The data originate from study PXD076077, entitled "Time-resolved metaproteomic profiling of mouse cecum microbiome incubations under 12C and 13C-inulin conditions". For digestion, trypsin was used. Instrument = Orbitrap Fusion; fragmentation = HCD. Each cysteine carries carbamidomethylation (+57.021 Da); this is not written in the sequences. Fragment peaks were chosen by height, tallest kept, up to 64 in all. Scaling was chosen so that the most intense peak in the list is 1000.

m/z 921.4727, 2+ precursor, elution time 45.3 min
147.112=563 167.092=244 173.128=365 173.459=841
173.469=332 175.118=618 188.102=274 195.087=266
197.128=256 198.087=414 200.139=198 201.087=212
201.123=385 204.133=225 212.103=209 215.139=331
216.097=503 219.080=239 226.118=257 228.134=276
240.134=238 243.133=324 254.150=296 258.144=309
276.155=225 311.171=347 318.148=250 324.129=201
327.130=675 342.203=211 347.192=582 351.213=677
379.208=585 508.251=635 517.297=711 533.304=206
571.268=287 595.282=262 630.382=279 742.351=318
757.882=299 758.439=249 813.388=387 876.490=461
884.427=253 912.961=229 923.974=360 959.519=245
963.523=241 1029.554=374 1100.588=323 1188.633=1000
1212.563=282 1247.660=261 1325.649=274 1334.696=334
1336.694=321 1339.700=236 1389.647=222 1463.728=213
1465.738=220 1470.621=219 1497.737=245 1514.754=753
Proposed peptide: LAGHESFAAAEGAIGIAEK (secure)
Formula: C81H128N22O27
Theoretical neutral mass: 1840.9319 Da
Precursor error: -0.6 ppm
Bond coverage: 13 of 18
Neutral mass: 1840.931 Da
Specificity: one end was not made by the enzyme
Residues whose order the peaks leave open: L1-H4, A10-E11, G15-I16
Fragment assignments: 147.112 y1, 258.144 y2-H2O, 276.155 y2, 324.129 internal GHE, 347.192 y3, 351.213 a4, 379.208 b4, 508.251 b5, 517.297 y5, 571.268 b12++, 595.282 b6, 630.382 y6, 742.351 b7, 758.439 y8, 813.388 b8, 884.427 b9, 912.961 p-NH3++, 1029.554 y11, 1100.588 y12, 1212.563 b13, 1247.660 y13, 1325.649 b14, 1334.696 y14, 1463.728 y15